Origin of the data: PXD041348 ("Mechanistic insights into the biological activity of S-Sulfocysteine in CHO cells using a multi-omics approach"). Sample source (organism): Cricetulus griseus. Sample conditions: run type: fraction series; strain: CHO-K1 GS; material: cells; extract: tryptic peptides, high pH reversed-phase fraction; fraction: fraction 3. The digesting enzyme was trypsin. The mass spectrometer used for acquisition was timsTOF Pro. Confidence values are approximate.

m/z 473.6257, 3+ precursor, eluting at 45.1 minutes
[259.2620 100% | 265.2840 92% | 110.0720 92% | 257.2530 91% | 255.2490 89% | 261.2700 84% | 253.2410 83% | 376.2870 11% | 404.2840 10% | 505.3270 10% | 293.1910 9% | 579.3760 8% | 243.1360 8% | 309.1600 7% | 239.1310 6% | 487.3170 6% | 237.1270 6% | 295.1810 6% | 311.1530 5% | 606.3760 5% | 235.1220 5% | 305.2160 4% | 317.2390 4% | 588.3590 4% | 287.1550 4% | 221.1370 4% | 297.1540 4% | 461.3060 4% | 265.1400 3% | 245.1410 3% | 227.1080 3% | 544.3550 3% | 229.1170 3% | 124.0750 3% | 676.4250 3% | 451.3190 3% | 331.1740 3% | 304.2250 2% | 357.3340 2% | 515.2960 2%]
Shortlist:
* (+304.21)-VTTHPGAK(+304.21): 99%
Modifications: a TMTpro tag on the N-terminus and a TMTpro tag on K8
Formula: C51[13C]14H109N13[15N]4O17
Theoretical neutral mass: 1417.8538 Da
Bonds covered: 6 of 7
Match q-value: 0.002
Species: Cricetulus griseus
Precursor neutral mass: 1417.855 Da
Stretches of unproven order: G6-A7
Fragment annotation: imm(H) at 110.0720; a_1 at 376.2870; b_1 at 404.2840; b_2 at 505.3270; y_3 at 579.3760; b_2-H2O at 487.3170; b_3 at 606.3760; tag ion at 305.2160; b_3-H2O at 588.3590; y_4 at 676.4250; y_1 at 451.3190